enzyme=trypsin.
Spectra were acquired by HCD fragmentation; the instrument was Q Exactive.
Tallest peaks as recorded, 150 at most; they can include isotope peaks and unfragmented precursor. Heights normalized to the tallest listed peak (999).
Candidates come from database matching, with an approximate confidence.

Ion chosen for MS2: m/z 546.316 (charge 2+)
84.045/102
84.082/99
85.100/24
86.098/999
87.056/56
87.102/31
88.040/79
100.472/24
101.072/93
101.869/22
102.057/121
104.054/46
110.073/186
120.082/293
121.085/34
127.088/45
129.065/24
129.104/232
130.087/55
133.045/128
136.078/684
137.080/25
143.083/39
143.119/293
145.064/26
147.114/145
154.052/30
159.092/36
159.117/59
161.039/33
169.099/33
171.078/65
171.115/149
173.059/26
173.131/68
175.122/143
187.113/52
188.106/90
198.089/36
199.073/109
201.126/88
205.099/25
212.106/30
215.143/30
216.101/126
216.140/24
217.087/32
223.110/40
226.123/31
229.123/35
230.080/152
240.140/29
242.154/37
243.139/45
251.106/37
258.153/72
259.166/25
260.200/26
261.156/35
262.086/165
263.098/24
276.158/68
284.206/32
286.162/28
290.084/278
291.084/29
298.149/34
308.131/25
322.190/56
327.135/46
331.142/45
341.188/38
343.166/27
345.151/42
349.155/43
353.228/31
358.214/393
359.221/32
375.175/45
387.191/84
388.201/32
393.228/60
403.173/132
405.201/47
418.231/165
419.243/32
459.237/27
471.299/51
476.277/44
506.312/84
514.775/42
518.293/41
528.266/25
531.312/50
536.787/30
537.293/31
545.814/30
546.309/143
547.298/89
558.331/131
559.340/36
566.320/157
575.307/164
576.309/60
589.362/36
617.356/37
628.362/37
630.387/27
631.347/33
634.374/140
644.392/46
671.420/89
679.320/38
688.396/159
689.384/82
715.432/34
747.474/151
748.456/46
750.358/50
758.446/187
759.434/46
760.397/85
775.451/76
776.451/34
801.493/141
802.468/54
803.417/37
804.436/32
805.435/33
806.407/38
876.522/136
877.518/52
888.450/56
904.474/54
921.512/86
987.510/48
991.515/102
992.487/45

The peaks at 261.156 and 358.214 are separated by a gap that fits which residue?
The spacing of 97.058 matches proline (P), whose residue mass is 97.053.

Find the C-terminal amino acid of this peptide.
K, lysine.

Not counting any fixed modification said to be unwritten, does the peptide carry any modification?
None.

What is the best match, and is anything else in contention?
GLYSISLPNK
ID confidence: 99%

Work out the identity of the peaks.
147.114 = y1 | 261.156 = y2 | 358.214 = y3 | 471.299 = y4 | 558.331 = y5 | 671.420 = y6 | 758.446 = y7 | 921.512 = y8 | 171.115 = b2 | 129.104 = y1-H2O | 130.087 = y1-NH3 | 341.188 = y3-NH3 | 904.474 = y8-NH3 | 143.119 = a2 | 84.082 = immonium K-NH3 | 86.098 = immonium L/I | 87.056 = immonium N | 136.078 = immonium Y | 87.102 = immonium L/I isotope | 137.080 = immonium Y isotope | 359.221 = y3 isotope

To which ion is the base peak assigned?
The ion immonium L/I gives the peak at m/z 86.098; it corresponds to the immonium ion of leucine or isoleucine.

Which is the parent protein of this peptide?
Very-long-chain (3R)-3-hydroxyacyl-CoA dehydratase 2 (HACD2, Q6Y1H2), residues 198 to 207.